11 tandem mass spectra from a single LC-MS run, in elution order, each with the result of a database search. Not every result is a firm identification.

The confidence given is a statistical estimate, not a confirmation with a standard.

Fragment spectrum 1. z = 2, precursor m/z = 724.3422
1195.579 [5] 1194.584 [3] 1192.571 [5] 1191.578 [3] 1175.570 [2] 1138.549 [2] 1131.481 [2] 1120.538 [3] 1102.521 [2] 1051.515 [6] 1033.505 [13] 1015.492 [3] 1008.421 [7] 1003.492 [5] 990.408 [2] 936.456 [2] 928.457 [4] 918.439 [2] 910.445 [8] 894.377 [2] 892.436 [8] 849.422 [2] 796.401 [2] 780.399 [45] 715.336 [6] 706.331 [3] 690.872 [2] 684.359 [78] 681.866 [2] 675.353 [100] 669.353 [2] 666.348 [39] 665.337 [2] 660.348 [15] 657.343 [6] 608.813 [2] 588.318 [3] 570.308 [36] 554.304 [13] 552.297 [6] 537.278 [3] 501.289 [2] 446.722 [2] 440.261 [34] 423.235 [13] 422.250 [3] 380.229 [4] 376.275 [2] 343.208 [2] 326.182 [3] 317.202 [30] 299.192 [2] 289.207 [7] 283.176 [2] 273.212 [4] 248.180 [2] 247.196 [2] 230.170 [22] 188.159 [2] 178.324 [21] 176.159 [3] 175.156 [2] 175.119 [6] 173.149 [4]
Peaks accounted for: 175.119 y1; 343.208 y3; 440.261 y4; 554.304 y5; 780.399 y7; 1131.481 y10; 317.202 b1; 501.289 b3; 894.377 b6; 1008.421 b7; 326.182 y3-NH3; 422.250 y4-H2O; 423.235 y4-NH3; 537.278 y5-NH3; 665.337 y6-H2O; 849.422 y8-H3PO4; 936.456 y9-H3PO4; 1033.505 y10-H3PO4; 570.308 b4-H3PO4; 796.401 b6-H3PO4; 910.445 b7-H3PO4; 990.408 b7-H2O; 289.207 a1; 675.353 parent-H3PO4 2+; 715.336 parent-H2O 2+; 230.170 tag ion
Candidate: [+229.1629]-SPSS[+79.9663]PENPPAR
P(correct): 99%
Stretches of unproven order: P2-S3, P5-E6, P9-A10

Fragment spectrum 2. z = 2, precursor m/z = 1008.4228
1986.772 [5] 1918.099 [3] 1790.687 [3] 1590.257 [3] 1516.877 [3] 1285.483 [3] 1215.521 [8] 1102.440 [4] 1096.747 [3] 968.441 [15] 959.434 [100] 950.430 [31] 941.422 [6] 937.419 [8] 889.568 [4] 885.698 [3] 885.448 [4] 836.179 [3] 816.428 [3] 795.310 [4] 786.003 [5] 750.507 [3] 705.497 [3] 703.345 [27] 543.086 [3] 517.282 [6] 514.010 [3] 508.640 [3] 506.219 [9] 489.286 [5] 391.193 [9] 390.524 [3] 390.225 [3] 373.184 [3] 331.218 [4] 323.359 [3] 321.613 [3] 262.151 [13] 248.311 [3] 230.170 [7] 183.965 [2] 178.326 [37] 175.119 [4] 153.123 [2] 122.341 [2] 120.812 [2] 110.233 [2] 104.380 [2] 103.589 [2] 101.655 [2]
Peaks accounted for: 175.119 y1; 262.151 y2; 391.193 y3; 506.219 y4; 795.310 y7; 331.218 b1; 517.282 b3; 703.345 b5; 816.428 b6; 373.184 y3-H2O; 1102.440 y10-H3PO4; 1215.521 y11-H3PO4; 885.448 b7-H3PO4; 489.286 a3; 959.434 parent-H3PO4 2+; 230.170 tag ion
Candidate: [+229.1629]-TGEADLS[+79.9663]HTSSDDESR
P(correct): 75%
Lower-ranked matches: [+229.1629]-TGEADLSHT[+79.9663]SSDDESR 25%

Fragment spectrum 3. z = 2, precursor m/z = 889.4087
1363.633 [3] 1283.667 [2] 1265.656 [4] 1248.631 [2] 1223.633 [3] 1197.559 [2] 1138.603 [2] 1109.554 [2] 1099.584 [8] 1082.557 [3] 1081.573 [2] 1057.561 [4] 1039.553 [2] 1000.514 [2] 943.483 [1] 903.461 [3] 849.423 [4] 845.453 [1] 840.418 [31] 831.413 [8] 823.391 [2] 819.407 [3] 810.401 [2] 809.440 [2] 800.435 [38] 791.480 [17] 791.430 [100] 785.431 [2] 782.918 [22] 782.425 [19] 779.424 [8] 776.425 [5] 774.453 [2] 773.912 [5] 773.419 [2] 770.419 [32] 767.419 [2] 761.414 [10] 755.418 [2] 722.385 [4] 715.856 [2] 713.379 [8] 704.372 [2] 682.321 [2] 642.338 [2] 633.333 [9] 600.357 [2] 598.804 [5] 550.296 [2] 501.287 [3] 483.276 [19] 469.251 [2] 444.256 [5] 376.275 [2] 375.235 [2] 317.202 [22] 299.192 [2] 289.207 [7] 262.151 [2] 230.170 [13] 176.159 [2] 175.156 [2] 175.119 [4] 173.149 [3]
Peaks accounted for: 175.119 y1; 262.151 y2; 375.235 y3; 1197.559 y10; 317.202 b1; 444.256 y4-H3PO4; 600.357 y5-H3PO4; 903.461 y8-H3PO4; 1099.584 y10-H3PO4; 550.296 y10-H3PO4 2+; 1363.633 y12-H3PO4; 682.321 y12-H3PO4 2+; 483.276 b3-H3PO4; 1138.603 b9-H3PO4; 289.207 a1; 840.418 parent-H3PO4 2+; 230.170 tag ion
Candidate: [+229.1629]-SPS[+79.9663]PVSSERS[+79.9663]LSR
P(correct): 85%
Lower-ranked matches: [+229.1629]-S[+79.9663]PSPVSSERS[+79.9663]LSR 10%
Stretches of unproven order: P2-S3, P4-S10

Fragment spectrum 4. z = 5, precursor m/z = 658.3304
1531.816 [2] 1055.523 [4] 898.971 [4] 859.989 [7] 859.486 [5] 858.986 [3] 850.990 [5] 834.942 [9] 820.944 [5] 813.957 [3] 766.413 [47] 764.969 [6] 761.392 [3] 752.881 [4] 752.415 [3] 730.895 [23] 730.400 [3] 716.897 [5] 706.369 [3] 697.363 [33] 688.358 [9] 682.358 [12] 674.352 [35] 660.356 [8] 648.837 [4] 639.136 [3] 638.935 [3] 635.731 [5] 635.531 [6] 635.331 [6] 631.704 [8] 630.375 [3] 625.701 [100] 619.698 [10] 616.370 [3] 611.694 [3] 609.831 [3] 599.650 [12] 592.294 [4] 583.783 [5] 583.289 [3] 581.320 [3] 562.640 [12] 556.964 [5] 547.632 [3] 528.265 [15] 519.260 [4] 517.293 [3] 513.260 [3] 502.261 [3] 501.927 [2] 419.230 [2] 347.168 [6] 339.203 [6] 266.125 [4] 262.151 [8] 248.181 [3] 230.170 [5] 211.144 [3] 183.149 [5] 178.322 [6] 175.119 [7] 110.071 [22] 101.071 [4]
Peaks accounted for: 175.119 y1; 262.151 y2; 419.230 b5 2+; 517.293 b7 2+; 581.320 b8 2+; 609.831 b9 2+; 674.352 b10 2+; 730.895 b11 2+; 1531.816 b12; 766.413 b12 2+; 834.942 b13 2+; 556.964 b13 3+; 898.971 b14 2+; 599.650 b14 3+; 1055.523 y10-H3PO4; 528.265 y10-H3PO4 2+; 592.294 y11-H3PO4 2+; 648.837 y12-H3PO4 2+; 697.363 y13-H3PO4 2+; 761.392 y14-H3PO4 2+; 183.149 int PL-CO; 211.144 int PL; 266.125 int HQ; 339.203 int QPL; 101.071 Q immonium; 110.071 H immonium; 230.170 tag ion
Candidate: [+229.1629]-QGHREPVQGEIAHQPLQPTGPSS[+79.9663]RESR
P(correct): 35%
Lower-ranked matches: [+229.1629]-QGHREPVQGEIAHQPLQPTGPS[+79.9663]SRESR 35%; [+229.1629]-QGHREPVQGEIAHQPLQPT[+79.9663]GPSSRESR 20%; [+229.1629]-QGHREPVQGEIAHQPLQPTGPSSRES[+79.9663]R 5%

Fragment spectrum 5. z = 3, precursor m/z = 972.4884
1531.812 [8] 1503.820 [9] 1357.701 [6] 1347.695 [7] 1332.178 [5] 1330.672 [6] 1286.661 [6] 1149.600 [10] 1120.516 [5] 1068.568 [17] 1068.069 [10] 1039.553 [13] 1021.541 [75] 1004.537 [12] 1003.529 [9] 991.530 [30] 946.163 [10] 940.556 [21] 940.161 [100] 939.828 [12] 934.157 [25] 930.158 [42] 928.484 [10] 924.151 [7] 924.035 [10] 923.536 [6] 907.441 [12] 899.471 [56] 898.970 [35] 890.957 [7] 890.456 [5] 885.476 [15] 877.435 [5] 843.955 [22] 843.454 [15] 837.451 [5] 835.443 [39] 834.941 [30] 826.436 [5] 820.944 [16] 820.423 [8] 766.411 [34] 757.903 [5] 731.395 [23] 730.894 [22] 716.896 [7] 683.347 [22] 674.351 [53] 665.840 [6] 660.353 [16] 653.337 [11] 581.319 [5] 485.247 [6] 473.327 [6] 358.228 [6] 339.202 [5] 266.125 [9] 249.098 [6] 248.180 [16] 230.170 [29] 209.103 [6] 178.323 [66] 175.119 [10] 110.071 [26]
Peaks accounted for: 175.119 y1; 358.228 b1; 837.451 b5; 581.319 b8 2+; 1347.695 b10; 674.351 b10 2+; 730.894 b11 2+; 1531.812 b12; 766.411 b12 2+; 834.941 b13 2+; 898.970 b14 2+; 1068.069 b17 2+; 485.247 y5-H3PO4; 683.347 y7-H3PO4; 1021.541 y10-H3PO4; 1149.600 y11-H3PO4; 1286.661 y12-H3PO4; 1357.701 y13-H3PO4; 820.423 b5-NH3; 1330.672 b10-NH3; 665.840 b10-NH3 2+; 757.903 b12-NH3 2+; 890.456 b14-NH3 2+; 1503.820 a12; 939.828 parent-H3PO4 3+; 339.202 int QPL; 110.071 H immonium; 230.170 tag ion; 731.395 b11 2+ M+1; 835.443 b13 2+ M+1; 890.957 b14-NH3 2+ M+1; 899.471 b14 2+ M+1; 1068.568 b17 2+ M+1
Candidate: [+229.1629]-QGHREPVQGEIAHQPLQPTGPS[+79.9663]SR
P(correct): 50%
Lower-ranked matches: [+229.1629]-QGHREPVQGEIAHQPLQPTGPSS[+79.9663]R 35%; something else 15%

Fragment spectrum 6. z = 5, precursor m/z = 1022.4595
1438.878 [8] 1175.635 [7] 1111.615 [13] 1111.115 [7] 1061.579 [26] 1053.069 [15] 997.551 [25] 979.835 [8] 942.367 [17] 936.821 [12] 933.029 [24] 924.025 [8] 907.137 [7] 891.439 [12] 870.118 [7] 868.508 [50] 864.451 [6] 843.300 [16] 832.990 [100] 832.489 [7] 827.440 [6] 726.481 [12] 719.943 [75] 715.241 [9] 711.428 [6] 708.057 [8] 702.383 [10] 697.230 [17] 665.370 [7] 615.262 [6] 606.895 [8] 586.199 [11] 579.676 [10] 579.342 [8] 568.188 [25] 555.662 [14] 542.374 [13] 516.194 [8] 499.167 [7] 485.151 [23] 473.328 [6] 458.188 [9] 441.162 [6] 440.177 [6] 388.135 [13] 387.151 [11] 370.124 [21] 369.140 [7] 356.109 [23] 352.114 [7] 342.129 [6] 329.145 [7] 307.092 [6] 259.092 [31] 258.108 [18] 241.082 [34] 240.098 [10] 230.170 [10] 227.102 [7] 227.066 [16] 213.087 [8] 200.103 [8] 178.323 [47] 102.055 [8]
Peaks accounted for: 473.328 y2; 726.481 y4; 542.374 y5 2+; 606.895 y6 2+; 1438.878 y8; 719.943 y8 2+; 832.990 y10 2+; 555.662 y10 3+; 868.508 y11 2+; 579.342 y11 3+; 933.029 y12 2+; 997.551 y13 2+; 665.370 y13 3+; 1061.579 y14 2+; 708.057 y14 3+; 1111.115 y15 2+; 1175.635 y16 2+; 870.118 y18 3+; 711.428 y8-NH3 2+; 924.025 y12-H2O 2+; 1053.069 y14-NH3 2+; 213.087 b2-CH4SO; 586.199 b5-CH4SO; 200.103 int AQ; 227.102 int PE; 240.098 int EQ-H2O; 241.082 int EE-H2O; 258.108 int EQ; 259.092 int EE; 329.145 int EAQ; 369.140 int EEQ-H2O; 370.124 int EEE-H2O; 387.151 int EEQ; 388.135 int EEE; 458.188 int EEAQ; 516.194 int QEEE; 102.055 E immonium; 230.170 tag ion; 579.676 y11 3+ M+1; 1111.615 y15 2+ M+1
Candidate: [+42.0106]-M[+15.9949]SDEETEQVEEQYEEEEEAQEEEVQEEAPEPEEK[+229.1629]PRPK[+229.1629]
P(correct): 90%
Stretches of unproven order: M1-Q20, P29-E30, P31-E32, P35-R36, P37-K38

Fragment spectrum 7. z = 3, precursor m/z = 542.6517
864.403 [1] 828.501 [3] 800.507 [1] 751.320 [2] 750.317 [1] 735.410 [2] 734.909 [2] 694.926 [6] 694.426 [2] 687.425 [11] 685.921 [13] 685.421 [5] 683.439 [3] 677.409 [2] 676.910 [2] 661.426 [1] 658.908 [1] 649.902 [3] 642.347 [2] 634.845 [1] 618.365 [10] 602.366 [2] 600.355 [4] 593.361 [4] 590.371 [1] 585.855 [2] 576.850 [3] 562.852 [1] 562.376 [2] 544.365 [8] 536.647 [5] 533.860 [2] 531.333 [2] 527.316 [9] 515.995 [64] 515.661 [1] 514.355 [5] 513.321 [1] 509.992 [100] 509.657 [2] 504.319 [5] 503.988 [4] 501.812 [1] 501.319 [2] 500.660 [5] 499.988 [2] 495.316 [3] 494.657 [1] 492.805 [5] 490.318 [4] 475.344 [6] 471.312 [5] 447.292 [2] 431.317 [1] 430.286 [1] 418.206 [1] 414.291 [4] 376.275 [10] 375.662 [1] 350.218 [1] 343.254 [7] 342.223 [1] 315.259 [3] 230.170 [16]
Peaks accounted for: 376.275 y1; 475.344 y2; 642.347 y3; 343.254 b1; 430.286 b2; 531.333 b3; 618.365 b4; 828.501 b6; 492.805 b7 2+; 544.365 y3-H3PO4; 593.361 y9-H3PO4 2+; 513.321 b3-H2O; 600.355 b4-H2O; 527.316 b8-H3PO4 2+; 576.850 b9-H3PO4 2+; 315.259 a1; 590.371 a4; 800.507 a6; 509.992 parent-H3PO4 3+; 536.647 parent-H2O 3+; 230.170 tag ion
Candidate: [+229.1629]-ISTSPIRS[+79.9663]VK[+229.1629]
P(correct): 98%
Stretches of unproven order: P5-I6

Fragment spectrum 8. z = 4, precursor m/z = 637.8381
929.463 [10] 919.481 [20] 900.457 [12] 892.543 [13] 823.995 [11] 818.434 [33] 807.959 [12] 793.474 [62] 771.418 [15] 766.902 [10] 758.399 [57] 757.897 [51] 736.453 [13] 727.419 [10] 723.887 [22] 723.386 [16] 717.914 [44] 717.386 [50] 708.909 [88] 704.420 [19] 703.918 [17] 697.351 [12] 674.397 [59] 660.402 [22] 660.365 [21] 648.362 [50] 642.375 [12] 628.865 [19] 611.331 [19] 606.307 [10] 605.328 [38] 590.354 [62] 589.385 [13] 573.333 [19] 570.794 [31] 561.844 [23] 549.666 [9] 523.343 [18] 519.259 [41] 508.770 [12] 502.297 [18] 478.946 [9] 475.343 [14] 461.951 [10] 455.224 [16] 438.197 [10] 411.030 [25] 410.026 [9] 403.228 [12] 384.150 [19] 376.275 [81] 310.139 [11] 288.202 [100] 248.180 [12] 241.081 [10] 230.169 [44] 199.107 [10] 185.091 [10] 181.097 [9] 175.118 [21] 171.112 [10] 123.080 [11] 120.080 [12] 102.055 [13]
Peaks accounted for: 175.118 y1; 288.202 y2; 403.228 y3; 502.297 y4; 573.333 y5; 660.365 y6; 717.386 y7; 818.434 y8; 919.481 y9; 508.770 y10 2+; 723.386 b12 2+; 766.902 b13 2+; 605.328 b3-H2O; 561.844 b9-H3PO4 2+; 590.354 b10-H3PO4 2+; 674.397 b12-H3PO4 2+; 717.914 b13-H3PO4 2+; 757.897 b13-H2O 2+; 171.112 int AV; 181.097 int PT-H2O; 185.091 int PS; 199.107 int PT; 230.169 tag ion; 723.887 b12 2+ M+1; 758.399 b13-H2O 2+ M+1
Candidate: [+229.1629]-T[+79.9663]VIRLPSGSGPASPTTGSAVDIR
P(correct): 65%
Lower-ranked matches: [+229.1629]-TVIRLPSGS[+79.9663]GPASPTTGSAVDIR 20%; [+229.1629]-TVIRLPS[+79.9663]GSGPASPTTGSAVDIR 15%

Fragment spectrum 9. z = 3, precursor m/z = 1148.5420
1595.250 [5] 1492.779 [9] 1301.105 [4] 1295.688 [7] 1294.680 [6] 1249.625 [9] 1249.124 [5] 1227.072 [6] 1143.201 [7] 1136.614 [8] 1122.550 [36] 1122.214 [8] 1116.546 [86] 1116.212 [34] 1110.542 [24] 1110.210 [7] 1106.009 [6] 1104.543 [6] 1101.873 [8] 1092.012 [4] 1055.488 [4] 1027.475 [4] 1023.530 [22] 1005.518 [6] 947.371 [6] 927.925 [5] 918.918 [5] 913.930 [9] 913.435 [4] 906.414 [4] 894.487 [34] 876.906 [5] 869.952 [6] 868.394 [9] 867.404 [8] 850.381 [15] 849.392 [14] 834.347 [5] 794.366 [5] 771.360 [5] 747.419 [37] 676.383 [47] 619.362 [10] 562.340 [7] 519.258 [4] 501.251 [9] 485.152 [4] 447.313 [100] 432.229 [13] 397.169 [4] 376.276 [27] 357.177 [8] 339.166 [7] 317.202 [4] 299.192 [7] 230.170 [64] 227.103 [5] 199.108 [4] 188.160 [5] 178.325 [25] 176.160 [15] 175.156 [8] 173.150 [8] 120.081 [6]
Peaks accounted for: 376.276 y1; 447.313 y2; 562.340 y3; 619.362 y4; 676.383 y5; 747.419 y6; 894.487 y7; 1023.530 y8; 1136.614 y9; 1294.680 y11; 1492.779 y13; 317.202 b1; 867.404 b6; 1005.518 y8-H2O; 501.251 b3-NH3; 849.392 b6-H2O; 850.381 b6-NH3; 876.906 b14-H3PO4 2+; 199.108 int TP; 357.177 int TPTG; 120.081 F immonium; 230.170 tag ion; 1295.688 y11 M+1
Candidate: [+229.1629]-SNSFSDEREFSAPS[+79.9663]TPTGTLEFAGGDAK[+229.1629]
P(correct): 30%
Lower-ranked matches: [+229.1629]-SNSFS[+79.9663]DEREFSAPSTPTGTLEFAGGDAK[+229.1629] 20%; [+229.1629]-S[+79.9663]NSFSDEREFSAPSTPTGTLEFAGGDAK[+229.1629] 15%; [+229.1629]-SNSFSDEREFS[+79.9663]APSTPTGTLEFAGGDAK[+229.1629] 15%; something else 20%

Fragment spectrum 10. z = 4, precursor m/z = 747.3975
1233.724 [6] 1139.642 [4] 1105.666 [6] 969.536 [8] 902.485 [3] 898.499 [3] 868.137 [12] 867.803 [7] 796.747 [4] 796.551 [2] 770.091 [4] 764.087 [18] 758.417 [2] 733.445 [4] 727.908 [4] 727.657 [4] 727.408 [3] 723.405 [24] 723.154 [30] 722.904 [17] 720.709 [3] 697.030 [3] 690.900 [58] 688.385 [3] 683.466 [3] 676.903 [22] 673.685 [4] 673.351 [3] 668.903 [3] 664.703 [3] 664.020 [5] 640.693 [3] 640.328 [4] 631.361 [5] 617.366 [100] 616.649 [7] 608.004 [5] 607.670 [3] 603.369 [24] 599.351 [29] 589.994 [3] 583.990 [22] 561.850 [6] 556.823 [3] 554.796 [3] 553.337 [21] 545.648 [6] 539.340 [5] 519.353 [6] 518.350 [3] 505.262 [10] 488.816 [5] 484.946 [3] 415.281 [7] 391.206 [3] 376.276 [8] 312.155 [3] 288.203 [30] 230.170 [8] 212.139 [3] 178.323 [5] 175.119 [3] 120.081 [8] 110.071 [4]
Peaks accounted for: 175.119 y1; 288.203 y2; 599.351 y5; 898.499 y8; 969.536 y9; 1139.642 y11; 556.823 b9 2+; 484.946 b12 3+; 616.649 b15 3+; 640.328 b16 3+; 673.351 b17 3+; 697.030 b18 3+; 720.709 b19 3+; 796.747 b21 3+; 722.904 parent-H3PO4 4+; 230.170 tag ion; 673.685 b17 3+ M+1; 723.154 parent-H3PO4 4+ M+1; 723.405 parent-H3PO4 4+ M+2
Candidate: [+229.1629]-AVNNAGISRPSRIS[+79.9663]DAVAALDPVDLR
P(correct): 50%
Lower-ranked matches: [+229.1629]-AVNNAGISRPS[+79.9663]RISDAVAALDPVDLR 35%; something else 15%

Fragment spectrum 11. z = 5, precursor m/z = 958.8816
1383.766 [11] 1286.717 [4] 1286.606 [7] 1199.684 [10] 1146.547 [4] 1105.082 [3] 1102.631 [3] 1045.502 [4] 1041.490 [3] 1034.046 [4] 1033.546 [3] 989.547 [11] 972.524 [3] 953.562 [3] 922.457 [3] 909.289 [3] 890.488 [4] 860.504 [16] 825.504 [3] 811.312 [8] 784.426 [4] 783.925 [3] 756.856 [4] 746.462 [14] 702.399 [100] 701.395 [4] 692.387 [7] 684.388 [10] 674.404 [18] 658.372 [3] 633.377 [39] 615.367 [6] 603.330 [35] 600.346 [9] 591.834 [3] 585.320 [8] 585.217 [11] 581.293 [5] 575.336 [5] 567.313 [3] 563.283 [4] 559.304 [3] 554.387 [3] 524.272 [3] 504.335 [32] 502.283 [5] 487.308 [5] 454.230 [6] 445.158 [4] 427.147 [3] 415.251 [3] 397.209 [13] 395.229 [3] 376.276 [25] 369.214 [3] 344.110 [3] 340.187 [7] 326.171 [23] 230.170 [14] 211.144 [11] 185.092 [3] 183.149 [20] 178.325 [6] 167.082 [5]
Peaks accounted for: 376.276 y1; 504.335 y2; 633.377 y3; 746.462 y4; 860.504 y5; 989.547 y6; 1102.631 y7; 1199.684 y8; 600.346 y8 2+; 1286.717 y9; 1383.766 y10; 692.387 y10 2+; 890.488 y14 2+; 415.251 b2; 502.283 b3; 603.330 b4; 702.399 b5; 1045.502 b8; 1146.547 b9; 487.308 y2-NH3; 615.367 y3-H2O; 972.524 y6-NH3; 591.834 y8-NH3 2+; 585.320 b4-H2O; 684.388 b5-H2O; 1286.606 b11-H3PO4; 1033.546 b16-H3PO4 2+; 575.336 a4; 674.404 a5; 167.082 int PS-H2O; 183.149 int LP-CO; 185.092 int PS; 211.144 int LP; 326.171 int EPV; 340.187 int PLE; 344.110 int PPC[+45.9877]; 395.229 int TVPP; 397.209 int PIDA; 445.158 int PPC[+45.9877]T; 454.230 int PLEN; 524.272 int PSPLE; 554.387 int PVK[+229.1629]; 567.313 int PLENL; 581.293 int PIDAPS; 825.504 int PVK[+229.1629]AAE; 230.170 tag ion; 1034.046 b16-H3PO4 2+ M+1
Candidate: [+229.1629]-GQSTVPPC[+45.9877]TAS[+79.9663]PEPVK[+229.1629]AAEQM[+15.9949]STLPIDAPSPLENLEQK[+229.1629]
P(correct): 98%
Stretches of unproven order: G1-Q2, P6-C8, A10-L24, P25-A28

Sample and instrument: The material is from Mus musculus. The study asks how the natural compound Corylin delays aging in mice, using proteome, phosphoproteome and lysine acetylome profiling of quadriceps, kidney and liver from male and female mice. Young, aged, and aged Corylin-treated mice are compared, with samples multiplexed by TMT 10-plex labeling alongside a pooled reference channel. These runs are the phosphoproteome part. The sample: strain: C57BL/6J; material: quadriceps muscle; extract: TiO2 phosphopeptide enrichment (acetyl-lysine flow-through); sex: male; mixed groups: young, aged, aged + Corylin, pooled reference. Proteolysis: trypsin. Source instrument: Orbitrap Fusion Lumos.